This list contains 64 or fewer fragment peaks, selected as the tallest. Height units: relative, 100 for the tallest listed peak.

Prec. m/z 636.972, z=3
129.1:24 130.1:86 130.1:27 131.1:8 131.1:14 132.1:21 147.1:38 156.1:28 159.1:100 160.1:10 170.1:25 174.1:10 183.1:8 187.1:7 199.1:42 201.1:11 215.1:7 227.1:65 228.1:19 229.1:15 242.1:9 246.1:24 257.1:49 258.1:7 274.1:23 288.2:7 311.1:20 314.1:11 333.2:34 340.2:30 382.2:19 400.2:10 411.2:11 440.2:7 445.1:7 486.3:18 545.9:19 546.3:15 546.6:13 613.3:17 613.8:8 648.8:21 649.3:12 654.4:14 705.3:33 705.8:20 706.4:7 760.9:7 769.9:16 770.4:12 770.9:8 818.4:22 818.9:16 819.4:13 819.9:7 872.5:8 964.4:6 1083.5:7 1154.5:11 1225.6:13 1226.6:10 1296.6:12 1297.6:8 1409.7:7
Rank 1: S(+79.97)LGKLIALGLASY(+79.97)EGEK - low, 45% / SLGKLIALGLAS(+79.97)Y(+79.97)EGEK - very low, 30% / S(+79.97)LGKLIALGLAS(+79.97)YEGEK - very low, 15%
What each peak is (best match): 130.1 y(1)-17, 147.1 y(1), 333.2 y(3), 705.3 y(5), 129.1 y(1)-18, 382.2 b(7)^2, 183.1 b(2)-98, 445.1 y(4)-17

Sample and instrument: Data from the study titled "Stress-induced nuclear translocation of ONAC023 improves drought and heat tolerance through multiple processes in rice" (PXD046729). Sampled organism(s): Oryza sativa. Recorded for this sample: strain: Zhonghua 11 (japonica); material: seedlings; extract: anti-FLAG immunoprecipitation, in-gel trypsin digest. Instrument: LTQ Orbitrap Velos. Fragments were measured at unit resolution, so match them within 0.5 m/z.